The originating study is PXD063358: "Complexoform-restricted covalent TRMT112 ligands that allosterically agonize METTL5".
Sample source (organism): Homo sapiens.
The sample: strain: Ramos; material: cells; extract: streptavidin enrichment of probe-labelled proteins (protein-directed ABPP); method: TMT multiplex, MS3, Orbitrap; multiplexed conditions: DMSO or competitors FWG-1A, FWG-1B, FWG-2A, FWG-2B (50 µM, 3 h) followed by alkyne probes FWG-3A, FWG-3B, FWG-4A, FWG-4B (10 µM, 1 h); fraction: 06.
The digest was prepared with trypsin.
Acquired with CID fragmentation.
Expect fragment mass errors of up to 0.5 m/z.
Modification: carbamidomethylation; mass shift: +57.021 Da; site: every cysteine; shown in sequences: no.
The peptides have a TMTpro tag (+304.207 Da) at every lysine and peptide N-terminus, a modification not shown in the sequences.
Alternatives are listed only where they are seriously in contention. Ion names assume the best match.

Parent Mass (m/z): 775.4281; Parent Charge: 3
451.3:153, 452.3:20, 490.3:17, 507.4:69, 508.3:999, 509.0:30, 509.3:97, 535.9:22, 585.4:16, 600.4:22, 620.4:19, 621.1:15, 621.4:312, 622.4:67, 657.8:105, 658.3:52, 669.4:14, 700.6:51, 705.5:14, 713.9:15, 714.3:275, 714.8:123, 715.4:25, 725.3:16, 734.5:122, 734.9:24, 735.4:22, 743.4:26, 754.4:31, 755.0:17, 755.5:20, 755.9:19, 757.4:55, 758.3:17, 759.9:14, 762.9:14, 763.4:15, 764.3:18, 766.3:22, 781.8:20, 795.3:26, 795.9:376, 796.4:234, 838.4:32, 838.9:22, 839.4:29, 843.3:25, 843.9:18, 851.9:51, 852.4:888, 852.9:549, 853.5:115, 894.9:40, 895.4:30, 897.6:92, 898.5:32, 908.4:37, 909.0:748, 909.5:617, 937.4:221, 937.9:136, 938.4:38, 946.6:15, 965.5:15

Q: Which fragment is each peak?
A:
451.3  y1
508.3  y2
621.4  y3
734.5  y4
897.6  y5
535.9  b7^2+
600.4  b8^2+
657.8  b9^2+
714.3  b10^2+
795.9  b11^2+
852.4  b12^2+
909.0  b13^2+
937.9  b14^2+
452.3  y1 iso1
622.4  y3 iso1
898.5  y5 iso1

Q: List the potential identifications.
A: HLNQGTDEDIYLLGK, 0.99